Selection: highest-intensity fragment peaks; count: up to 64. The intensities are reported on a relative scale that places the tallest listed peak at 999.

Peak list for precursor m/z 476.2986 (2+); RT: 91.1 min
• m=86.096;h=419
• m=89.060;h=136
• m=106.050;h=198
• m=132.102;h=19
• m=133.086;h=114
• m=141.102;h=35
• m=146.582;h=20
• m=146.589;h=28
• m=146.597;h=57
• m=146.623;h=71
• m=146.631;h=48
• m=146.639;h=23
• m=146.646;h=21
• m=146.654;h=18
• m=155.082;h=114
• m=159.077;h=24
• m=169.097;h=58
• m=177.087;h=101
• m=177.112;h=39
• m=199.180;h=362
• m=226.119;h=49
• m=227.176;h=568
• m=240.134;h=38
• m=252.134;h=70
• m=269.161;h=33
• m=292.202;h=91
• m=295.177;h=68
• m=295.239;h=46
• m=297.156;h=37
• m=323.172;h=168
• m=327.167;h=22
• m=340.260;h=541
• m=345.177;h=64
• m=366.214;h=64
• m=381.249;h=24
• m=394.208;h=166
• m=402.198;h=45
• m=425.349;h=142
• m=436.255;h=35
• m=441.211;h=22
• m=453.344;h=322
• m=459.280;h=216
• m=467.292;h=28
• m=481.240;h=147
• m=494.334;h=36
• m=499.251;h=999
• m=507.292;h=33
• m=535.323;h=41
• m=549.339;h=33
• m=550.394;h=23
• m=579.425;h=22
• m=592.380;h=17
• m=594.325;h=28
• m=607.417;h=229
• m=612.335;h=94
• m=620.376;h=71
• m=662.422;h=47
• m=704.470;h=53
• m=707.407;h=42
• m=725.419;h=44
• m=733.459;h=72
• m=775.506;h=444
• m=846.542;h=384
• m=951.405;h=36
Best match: LLLLPGPAAS
Match probability: 0.99
Formula: C45H78N10O12
Theoretical neutral mass: 950.5801 Da
Precursor error: +2.7 ppm
Share of listed intensity explained: 80%
Cleavages seen: 8 of 9
Source protein: Protocadherin alpha-C2 (PCDHAC2, Q9Y5I4)
Taxon: Homo sapiens
Order not fixed by the main ion series: none
Fragment ions:
86.096 → imm(L/I)
106.050 → y1
141.102 → int. PA-CO
155.082 → int. PG
159.077 → y2-H2O
169.097 → int. PA
177.087 → y2
199.180 → a2
226.119 → int. GPA
227.176 → b2
240.134 → int. PAA
252.134 → int. PGP
297.156 → int. GPAA
323.172 → int. PGPA
327.167 → y4-H2O
340.260 → b3
345.177 → y4
381.249 → int. LLPG
394.208 → int. PGPAA
402.198 → y5
425.349 → a4
453.344 → b4
467.292 → p-H2O++
481.240 → y6-H2O
499.251 → y6
550.394 → b5
579.425 → a6
594.325 → y7-H2O
607.417 → b6
612.335 → y7
704.470 → b7
707.407 → y8-H2O
725.419 → y8
775.506 → b8
846.542 → b9

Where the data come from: Sample species: Homo sapiens. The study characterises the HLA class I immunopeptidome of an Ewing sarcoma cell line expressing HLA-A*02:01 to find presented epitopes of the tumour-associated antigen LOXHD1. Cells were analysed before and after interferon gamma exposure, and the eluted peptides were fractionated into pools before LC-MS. Sample conditions: run type: fraction series; strain: SK-N-MC expressing HLA-A*02:01; material: cells; health: Ewing sarcoma; treatment: untreated; extract: HLA class I peptides (bb7.2 immunoprecipitation); fraction: 7. The workflow contained no protease digestion step. Instrument: Orbitrap Fusion.